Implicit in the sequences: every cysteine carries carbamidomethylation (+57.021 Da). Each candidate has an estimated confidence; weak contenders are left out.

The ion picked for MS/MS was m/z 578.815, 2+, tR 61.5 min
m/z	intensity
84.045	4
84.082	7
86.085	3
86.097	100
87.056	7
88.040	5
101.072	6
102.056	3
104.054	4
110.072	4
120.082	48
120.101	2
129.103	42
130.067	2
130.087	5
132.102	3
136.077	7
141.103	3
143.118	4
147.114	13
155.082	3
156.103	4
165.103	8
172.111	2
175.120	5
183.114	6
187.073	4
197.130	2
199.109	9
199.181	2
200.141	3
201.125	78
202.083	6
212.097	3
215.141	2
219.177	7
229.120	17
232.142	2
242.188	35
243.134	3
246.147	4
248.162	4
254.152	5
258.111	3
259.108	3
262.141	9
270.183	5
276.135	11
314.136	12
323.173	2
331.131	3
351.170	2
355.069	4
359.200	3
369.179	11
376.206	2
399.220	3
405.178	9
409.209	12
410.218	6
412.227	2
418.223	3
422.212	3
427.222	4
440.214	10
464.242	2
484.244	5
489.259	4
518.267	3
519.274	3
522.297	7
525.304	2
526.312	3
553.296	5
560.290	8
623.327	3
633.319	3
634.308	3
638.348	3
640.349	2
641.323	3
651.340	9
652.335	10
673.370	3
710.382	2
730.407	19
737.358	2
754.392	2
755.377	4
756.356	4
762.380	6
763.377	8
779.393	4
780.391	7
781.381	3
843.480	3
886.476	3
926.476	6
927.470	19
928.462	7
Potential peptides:
1) [Formyl]-VADIGLAAWGR [70%]
2) something else [30%]
Precursor neutral mass: 1155.615 Da
Interpreted peaks: 86.097 (immonium L/I); 88.040 (immonium D); 175.120 (y1); 199.109 (b2); 232.142 (y2); 314.136 (b3); 409.209 (b4-H2O); 418.223 (y3); 427.222 (b4); 484.244 (b5); 489.259 (y4); 560.290 (y5); 730.407 (y7); 843.480 (y8)

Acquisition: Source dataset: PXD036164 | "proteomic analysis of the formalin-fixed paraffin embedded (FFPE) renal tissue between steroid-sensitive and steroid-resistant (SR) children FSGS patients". Organism of origin: Homo sapiens. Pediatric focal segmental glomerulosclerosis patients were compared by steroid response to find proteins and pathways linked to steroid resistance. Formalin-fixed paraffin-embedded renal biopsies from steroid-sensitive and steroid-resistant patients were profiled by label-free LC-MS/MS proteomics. The digestion used trypsin. Instrument: Q Exactive HF (fragmentation by HCD).